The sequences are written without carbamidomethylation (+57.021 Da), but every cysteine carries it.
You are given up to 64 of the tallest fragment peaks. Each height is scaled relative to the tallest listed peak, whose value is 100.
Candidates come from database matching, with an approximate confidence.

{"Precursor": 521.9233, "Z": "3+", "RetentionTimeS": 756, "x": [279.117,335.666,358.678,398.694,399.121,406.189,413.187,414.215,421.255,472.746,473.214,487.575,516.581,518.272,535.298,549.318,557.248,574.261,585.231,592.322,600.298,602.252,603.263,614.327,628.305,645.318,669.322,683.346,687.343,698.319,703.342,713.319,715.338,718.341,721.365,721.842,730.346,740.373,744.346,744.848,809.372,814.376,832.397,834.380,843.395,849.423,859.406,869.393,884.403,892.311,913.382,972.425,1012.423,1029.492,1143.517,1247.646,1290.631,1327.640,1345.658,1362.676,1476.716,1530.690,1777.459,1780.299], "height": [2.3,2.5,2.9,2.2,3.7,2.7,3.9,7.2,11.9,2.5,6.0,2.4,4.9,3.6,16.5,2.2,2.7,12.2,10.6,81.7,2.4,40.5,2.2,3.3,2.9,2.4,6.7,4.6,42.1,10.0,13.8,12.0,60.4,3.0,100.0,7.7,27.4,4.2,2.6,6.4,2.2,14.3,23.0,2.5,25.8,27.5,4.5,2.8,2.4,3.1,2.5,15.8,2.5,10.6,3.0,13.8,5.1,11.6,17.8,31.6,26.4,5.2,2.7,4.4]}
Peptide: SNDREIQEGNFVR
Estimated probability: 99%
Other contenders: none
Modifications: none | Formula: C64H102N22O24 | Calculated mass: 1562.7437 Da | Mass error: +2.8 ppm | Intensity explained: 77% | Backbone bonds with an ion: 10 of 12 | Taxon: Phytophthora nicotianae | Cleavage: one end was not made by the enzyme | Stretches of unproven order: F11-R13
Peak annotations: 421.255 (y3) | 472.746 (y8-H2O^2) | 473.214 (b4) | 518.272 (y4-NH3) | 535.298 (y4) | 574.261 (a5) | 585.231 (b5-NH3) | 592.322 (y5) | 602.252 (b5) | 687.343 (a6) | 698.319 (b6-NH3) | 715.338 (b6) | 721.365 (y6) | 730.346 (y12-NH3^2) | 832.397 (y7-NH3) | 843.395 (b7) | 849.423 (y7) | 972.425 (b8) | 1012.423 (b9-NH3) | 1143.517 (b10) | 1247.646 (y10) | 1345.658 (y11-NH3) | 1362.676 (y11) | 1476.716 (y12)

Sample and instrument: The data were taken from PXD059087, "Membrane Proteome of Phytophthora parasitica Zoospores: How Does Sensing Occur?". Origin (species): Phytophthora nicotianae. Conditions of this sample: material: zoospore flagella membrane fraction; time: zoospore stage; medium: V8 liquid medium, then 2% water agar for 7 days, zoospores released in water; extract: membrane-enriched (Mem-PER), SDS-PAGE gel band in-gel tryptic digest. The proteins had been digested by trypsin. MS used: timsTOF Pro.